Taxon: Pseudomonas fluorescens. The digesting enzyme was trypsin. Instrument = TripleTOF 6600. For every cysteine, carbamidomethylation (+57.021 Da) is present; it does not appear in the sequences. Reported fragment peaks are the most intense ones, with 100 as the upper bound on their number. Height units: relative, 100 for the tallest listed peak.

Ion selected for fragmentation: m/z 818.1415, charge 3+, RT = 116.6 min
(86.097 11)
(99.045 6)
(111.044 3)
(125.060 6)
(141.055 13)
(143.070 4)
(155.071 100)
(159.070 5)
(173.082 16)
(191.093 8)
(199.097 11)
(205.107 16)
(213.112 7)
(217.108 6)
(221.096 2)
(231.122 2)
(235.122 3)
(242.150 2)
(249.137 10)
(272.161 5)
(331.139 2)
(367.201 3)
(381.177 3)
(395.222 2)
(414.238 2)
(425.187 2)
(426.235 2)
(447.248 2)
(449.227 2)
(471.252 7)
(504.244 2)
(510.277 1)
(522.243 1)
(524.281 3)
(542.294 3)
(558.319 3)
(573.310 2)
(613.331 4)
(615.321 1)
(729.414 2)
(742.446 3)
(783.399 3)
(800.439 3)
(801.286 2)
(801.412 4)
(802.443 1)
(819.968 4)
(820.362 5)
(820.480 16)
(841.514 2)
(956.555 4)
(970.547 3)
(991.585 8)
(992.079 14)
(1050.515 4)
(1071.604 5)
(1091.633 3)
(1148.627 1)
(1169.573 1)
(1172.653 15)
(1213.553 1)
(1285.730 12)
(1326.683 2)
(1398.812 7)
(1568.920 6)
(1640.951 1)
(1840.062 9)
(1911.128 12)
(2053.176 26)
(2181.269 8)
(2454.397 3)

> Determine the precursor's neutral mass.
From (m/z − 1.00728) × 3 we get 2451.403 Da.

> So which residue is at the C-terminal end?
Residue: lysine (K).

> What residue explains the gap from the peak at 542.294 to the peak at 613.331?
That is a gap of 71.037, so it matches alanine (A) (residue mass 71.037).

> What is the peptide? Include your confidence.
SALQAAASIAGLLLTTEVAIADKPK, confident

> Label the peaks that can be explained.
| m/z | ion |
|---|---|
| 558.319 | y(5) |
| 742.446 | y(7) |
| 841.514 | y(8) |
| 970.547 | y(9) |
| 1071.604 | y(10) |
| 1172.653 | y(11) |
| 1285.730 | y(12) |
| 1398.812 | y(13) |
| 1568.920 | y(15) |
| 820.480 | y(16)++ |
| 1840.062 | y(18) |
| 1911.128 | y(19) |
| 991.585 | y(20)++ |
| 2053.176 | y(21) |
| 2181.269 | y(22) |
| 272.161 | b(3) |
| 471.252 | b(5) |
| 542.294 | b(6) |
| 613.331 | b(7) |
| 524.281 | b(6)-H2O |
| 242.150 | internal IAG |
| 86.097 | imm L/I |
| 992.079 | y(20)++ isotope |

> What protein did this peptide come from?
Chaperonin GroEL (groL, A0A109KQP1), residues 502 to 526.

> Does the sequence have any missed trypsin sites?
No missed sites.